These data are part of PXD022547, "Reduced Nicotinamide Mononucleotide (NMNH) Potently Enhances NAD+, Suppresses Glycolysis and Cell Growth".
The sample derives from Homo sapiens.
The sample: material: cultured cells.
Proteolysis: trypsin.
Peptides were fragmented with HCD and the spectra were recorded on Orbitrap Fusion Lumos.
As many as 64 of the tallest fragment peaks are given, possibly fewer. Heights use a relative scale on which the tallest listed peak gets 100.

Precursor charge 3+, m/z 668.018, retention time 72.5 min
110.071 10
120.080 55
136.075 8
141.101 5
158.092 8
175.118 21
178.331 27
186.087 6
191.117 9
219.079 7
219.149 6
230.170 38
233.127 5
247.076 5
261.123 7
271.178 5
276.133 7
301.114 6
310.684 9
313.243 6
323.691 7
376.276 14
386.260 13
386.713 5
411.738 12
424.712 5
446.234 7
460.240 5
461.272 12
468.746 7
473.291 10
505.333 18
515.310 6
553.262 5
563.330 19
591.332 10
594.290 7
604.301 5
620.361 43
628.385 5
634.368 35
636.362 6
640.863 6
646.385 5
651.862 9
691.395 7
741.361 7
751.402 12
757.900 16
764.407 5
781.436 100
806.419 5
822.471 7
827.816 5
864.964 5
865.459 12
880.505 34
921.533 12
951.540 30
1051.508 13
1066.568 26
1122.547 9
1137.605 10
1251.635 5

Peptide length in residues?
15 residues long.

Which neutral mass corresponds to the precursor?
2001.032 Da. Working: subtract the proton mass 1.00728 from the m/z, then multiply by 3.

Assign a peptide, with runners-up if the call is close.
FK(tmt)DMNADAVFAFQLR [very high]

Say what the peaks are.
- 781.44: y6
- 120.08: immonium F
- 620.36: b3
- 230.17: tag ion
- 634.37: y5
- 880.51: y7
- 951.54: y8
- 1066.57: y9
- 175.12: y1
- 563.33: y4
- 505.33: b2
- 1051.51: b7
- 751.40: b4
- 1137.61: y10
- 473.29: internal K(tmt)D
- 1122.55: b8
- 310.68: b3^2
- 158.09: y1-17
- 219.08: internal DM-28
- 276.13: internal FQ
- 468.75: b6^2
- 186.09: internal NA
- 301.11: internal NAD
- 271.18: y2-17
- 764.41: y6-17
- 553.26: b8-17^2
- 424.71: b5-17^2
- 247.08: internal DM

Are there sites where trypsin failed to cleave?
1, on the C-terminal side of K2.

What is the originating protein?
Bifunctional 3'-phosphoadenosine 5'-phosphosulfate synthase 1 (PAPSS1, O43252), residues 407 to 421.